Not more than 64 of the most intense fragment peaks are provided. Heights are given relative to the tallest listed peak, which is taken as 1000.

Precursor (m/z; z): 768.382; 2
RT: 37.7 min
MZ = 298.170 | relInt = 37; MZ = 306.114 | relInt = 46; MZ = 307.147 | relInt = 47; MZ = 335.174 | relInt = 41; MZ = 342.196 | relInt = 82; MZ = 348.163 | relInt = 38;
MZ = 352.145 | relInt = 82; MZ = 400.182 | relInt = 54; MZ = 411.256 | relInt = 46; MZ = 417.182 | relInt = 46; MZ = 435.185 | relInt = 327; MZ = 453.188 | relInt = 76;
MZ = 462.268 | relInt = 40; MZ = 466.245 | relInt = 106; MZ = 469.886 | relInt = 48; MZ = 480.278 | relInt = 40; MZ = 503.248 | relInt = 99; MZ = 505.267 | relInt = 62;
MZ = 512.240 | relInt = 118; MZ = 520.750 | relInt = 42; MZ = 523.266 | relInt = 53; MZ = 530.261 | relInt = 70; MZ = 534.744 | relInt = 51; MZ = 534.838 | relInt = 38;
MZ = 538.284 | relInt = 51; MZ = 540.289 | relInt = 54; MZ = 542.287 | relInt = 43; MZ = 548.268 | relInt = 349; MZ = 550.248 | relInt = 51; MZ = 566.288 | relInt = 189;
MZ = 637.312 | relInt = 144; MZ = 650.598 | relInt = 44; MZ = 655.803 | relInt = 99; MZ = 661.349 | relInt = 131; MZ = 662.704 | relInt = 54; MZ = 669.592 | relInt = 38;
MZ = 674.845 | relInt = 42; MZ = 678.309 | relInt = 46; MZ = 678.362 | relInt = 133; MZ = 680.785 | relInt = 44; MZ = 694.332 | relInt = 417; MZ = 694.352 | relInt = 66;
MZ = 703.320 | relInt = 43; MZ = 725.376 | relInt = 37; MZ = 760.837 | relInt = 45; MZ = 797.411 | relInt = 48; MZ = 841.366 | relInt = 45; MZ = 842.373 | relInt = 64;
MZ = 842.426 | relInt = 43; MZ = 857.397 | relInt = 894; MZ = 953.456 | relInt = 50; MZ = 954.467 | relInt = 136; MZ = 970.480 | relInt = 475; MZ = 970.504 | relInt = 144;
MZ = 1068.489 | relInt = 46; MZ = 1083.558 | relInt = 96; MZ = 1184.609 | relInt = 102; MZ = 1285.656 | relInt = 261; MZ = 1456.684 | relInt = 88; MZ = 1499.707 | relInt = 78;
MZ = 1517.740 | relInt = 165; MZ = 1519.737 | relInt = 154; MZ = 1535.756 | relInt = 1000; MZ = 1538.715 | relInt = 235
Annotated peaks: 466.25 (y4), 523.27 (y5 +G), 637.31 (y6 +N), 694.33 (y7 +G), 857.40 (y8 +Y), 970.48 (y9 +L), 1083.56 (y10 +L), 542.29 (y10^2+), 1184.61 (y11 +T), 1285.66 (y12 +T), 352.15 (b3 +SYT), 453.19 (b4 +T), 566.29 (b5 +L), 842.43 (b7 +LY), 953.46 (y9-NH3), 435.19 (b4-H2O), 548.27 (b5-H2O), 661.35 (b6-H2O), 538.28 (a5), 1535.76 (precursor)
Match: SYTTLLYGNGPGHR [99%]
Modifications: none; Chemical formula: C68H102N20O21; Monoisotopic mass: 1534.7528 Da; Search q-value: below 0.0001; Protein match: alkaline phosphatase (LOC516378, E1BJE3); Position in protein: 406-419; Precursor neutral mass: 1534.749 Da; Stretches of unproven order: S1-Y2, P11-R14

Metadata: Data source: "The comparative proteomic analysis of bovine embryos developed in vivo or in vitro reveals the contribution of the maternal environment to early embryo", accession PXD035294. The biological source of the sample is Bos taurus. Recorded for this sample: material: pool of 4 embryos; time: blastocyst. For digestion, trypsin was used. Spectra from timsTOF.